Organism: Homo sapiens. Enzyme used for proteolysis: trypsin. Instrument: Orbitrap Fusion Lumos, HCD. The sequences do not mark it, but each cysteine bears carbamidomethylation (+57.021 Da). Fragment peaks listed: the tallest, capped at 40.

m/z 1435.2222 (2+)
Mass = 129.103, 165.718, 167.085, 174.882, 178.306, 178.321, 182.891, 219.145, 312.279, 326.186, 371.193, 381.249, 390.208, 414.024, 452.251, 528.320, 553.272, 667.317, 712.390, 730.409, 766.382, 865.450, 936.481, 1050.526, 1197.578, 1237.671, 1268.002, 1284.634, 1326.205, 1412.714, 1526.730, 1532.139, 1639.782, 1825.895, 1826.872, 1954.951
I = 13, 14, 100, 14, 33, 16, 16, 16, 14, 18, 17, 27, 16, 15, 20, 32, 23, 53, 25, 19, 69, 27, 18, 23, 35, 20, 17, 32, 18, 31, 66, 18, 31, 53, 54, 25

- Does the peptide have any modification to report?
  No.

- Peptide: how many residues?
  A total of 24 residues.

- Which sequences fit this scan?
  TTPAVLFWQWINQSFNAVVNYTNR
Conf.: 99%

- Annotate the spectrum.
  - b4, 371.193
- int. PAVL, 381.249
- y3, 390.208
- b5-H2O, 452.251
- int. PAVLF, 528.320
- y4, 553.272
- y5, 667.317
- b7-H2O, 712.390
- b7, 730.409
- y6, 766.382
- y7, 865.450
- y8, 936.481
- y9, 1050.526
- y10, 1197.578
- y11, 1284.634
- y12, 1412.714
- y13, 1526.730
- y15, 1825.895

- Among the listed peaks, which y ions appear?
  y3, y4, y5, y6, y7, y8, y9, y10, y11, y12, y13 and y15.

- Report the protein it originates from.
  Sideroflexin-1 (SFXN1, Q9H9B4), residues 113 to 136.